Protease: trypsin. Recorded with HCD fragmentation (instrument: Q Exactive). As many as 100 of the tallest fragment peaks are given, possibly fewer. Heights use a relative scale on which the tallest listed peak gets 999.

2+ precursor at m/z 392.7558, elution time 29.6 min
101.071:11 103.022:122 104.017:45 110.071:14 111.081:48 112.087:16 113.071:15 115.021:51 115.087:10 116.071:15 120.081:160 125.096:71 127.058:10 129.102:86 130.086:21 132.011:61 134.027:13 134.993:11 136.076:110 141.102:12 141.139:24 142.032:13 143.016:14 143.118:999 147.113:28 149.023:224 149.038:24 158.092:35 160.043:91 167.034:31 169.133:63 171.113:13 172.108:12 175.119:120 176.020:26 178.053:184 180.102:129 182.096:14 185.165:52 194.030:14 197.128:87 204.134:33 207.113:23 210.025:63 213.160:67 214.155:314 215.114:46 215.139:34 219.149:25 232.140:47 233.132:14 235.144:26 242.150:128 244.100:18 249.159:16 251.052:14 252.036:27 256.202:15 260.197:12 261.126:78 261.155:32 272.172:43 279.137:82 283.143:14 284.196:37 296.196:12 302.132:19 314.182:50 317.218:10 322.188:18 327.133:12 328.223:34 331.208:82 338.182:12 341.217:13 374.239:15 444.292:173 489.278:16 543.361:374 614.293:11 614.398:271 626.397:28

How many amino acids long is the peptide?
Peptide length = 7 residues.

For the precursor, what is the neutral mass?
The calculation (m/z − 1.00728) × 2 returns 783.497 Da.

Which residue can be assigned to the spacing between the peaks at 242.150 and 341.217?
The difference is 99.067, which corresponds to valine (V), residue mass 99.068.

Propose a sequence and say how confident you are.
(+57.02)-LAVLVGR
Assignment confidence: 85%
Close rivals: none

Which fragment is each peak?
175.119 is y1, 232.140 is y2, 331.208 is y3, 444.292 is y4, 543.361 is y5, 614.398 is y6, 171.113 is b1, 242.150 is b2, 341.217 is b3, 158.092 is y1-17, 215.114 is y2-17, 314.182 is y3-17, 143.118 is a1, 214.155 is a2, 185.165 is int. VL-28, 213.160 is int. VL, 284.196 is int. AVL, 112.087 is immonium R-17

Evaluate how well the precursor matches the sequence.
Calculation gives m/z 392.7556, hence an error of +0.5 ppm.

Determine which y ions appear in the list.
y1, y2, y3, y4, y5 and y6.

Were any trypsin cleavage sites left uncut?
No site was missed.

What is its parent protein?
Reticulocalbin-3 (BOX15_Mlig024316g1, A0A267GP25), residues 77 to 83.